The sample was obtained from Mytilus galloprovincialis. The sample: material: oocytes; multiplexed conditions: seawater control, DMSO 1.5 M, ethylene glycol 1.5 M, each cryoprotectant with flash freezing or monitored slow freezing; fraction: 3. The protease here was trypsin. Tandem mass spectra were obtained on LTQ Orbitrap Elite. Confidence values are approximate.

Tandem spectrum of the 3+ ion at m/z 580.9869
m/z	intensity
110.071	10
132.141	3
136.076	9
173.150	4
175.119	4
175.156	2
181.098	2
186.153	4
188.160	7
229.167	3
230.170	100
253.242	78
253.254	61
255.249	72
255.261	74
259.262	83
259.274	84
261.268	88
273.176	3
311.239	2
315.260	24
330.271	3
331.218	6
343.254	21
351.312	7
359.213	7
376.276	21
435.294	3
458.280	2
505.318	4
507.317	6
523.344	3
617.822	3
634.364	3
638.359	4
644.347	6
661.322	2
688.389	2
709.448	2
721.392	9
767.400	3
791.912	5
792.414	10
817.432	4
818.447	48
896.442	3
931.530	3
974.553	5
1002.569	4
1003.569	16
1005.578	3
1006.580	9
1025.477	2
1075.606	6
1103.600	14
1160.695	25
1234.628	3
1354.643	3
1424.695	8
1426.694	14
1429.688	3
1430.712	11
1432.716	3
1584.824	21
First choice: [TMT6plex]-EK[TMT6plex]EEEMMK[TMT6plex], probability 90%
PTMs: a TMT 6/10/11-plex tag on the N-terminus, a TMT 6/10/11-plex tag on K2 and a TMT 6/10/11-plex tag on K8
Chemical formula: C66[13C]12H132N13[15N]3O23S2
Calculated mass: 1739.9406 Da
Precursor error: -1.0 ppm
Bond coverage: 7 of 7
Protein's organism: Mytilus galloprovincialis
Measured neutral mass: 1739.939 Da
Fragment assignments:
230.170	whole tag
331.218	a1
359.213	b1
376.276	y1
507.317	y2
617.822	b6^2
638.359	y3
767.400	y4
896.442	y5
974.553	b4
1025.477	y6
1075.606	a5
1103.600	b5
1234.628	b6